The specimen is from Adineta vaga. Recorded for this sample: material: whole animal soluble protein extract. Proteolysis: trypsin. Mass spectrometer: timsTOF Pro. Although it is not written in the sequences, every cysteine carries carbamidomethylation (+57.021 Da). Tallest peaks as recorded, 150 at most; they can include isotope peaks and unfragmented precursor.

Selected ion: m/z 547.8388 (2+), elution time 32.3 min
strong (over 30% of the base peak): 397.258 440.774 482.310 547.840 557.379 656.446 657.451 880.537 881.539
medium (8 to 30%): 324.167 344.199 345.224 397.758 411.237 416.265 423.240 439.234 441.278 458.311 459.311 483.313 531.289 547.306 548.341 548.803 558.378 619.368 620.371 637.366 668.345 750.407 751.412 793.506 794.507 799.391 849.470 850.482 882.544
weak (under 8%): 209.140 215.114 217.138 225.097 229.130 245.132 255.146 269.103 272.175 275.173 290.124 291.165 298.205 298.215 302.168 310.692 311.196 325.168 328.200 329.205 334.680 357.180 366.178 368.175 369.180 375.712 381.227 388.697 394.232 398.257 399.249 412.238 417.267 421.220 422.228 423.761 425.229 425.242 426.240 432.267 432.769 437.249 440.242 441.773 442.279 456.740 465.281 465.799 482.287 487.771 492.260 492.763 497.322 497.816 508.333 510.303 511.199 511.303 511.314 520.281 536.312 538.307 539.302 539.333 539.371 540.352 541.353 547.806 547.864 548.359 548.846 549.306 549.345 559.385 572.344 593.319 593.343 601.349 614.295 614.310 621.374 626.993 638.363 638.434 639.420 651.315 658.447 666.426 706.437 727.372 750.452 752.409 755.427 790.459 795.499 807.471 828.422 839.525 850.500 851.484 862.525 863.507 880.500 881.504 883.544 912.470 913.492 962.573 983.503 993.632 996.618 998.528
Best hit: TISHVVIGLR
Certainty: very high, 99%
Molecular formula: C49H87N15O13; Calculated mass: 1093.6608 Da; Error: +2.1 ppm; Cleavages seen: 8 of 9; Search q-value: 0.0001; Source protein: RuvB-like helicase (EDS130_LOCUS11787, A0A816G2E6); Precursor neutral mass: 1093.663 Da; Order not shown by the fragments: L9-R10
Peak assignments: 345.224 (y3), 458.311 (y4), 557.379 (y5), 656.446 (y6), 793.506 (y7), 397.258 (y7^2+), 880.537 (y8), 440.774 (y8^2+), 993.632 (y9), 497.322 (y9^2+), 302.168 (b3), 439.234 (b4), 538.307 (b5), 637.366 (b6), 750.452 (b7), 807.471 (b8), 328.200 (y3-NH3), 540.352 (y5-NH3), 639.420 (y6-NH3), 862.525 (y8-H2O), 863.507 (y8-NH3), 432.267 (y8-NH3^2+), 421.220 (b4-H2O), 520.281 (b5-H2O), 619.368 (b6-H2O), 411.237 (a4), 510.303 (a5), 539.333 (p-NH3^2+), 547.840 (p^2+), 225.097 (internal SH), 324.167 (internal SHV), 423.240 (internal SHVV), 437.249 (internal ISHV), 325.168 (internal SHV isotope), 397.758 (y7^2+ isotope), 398.257 (y7^2+ 2nd isotope), 432.769 (y8-NH3^2+ isotope), 441.278 (y8^2+ isotope), 459.311 (y4 isotope), 511.303 (a5 isotope), 541.353 (y5-NH3 isotope), 548.341 (p^2+ isotope), 548.846 (p^2+ 2nd isotope), 549.345 (p^2+ 3rd isotope), 558.378 (y5 isotope), 559.385 (y5 2nd isotope), 620.371 (b6-H2O isotope), 621.374 (b6-H2O 2nd isotope), 638.363 (b6 isotope), 657.451 (y6 isotope), 794.507 (y7 isotope), 881.539 (y8 isotope), 882.544 (y8 2nd isotope), 883.544 (y8 3rd isotope)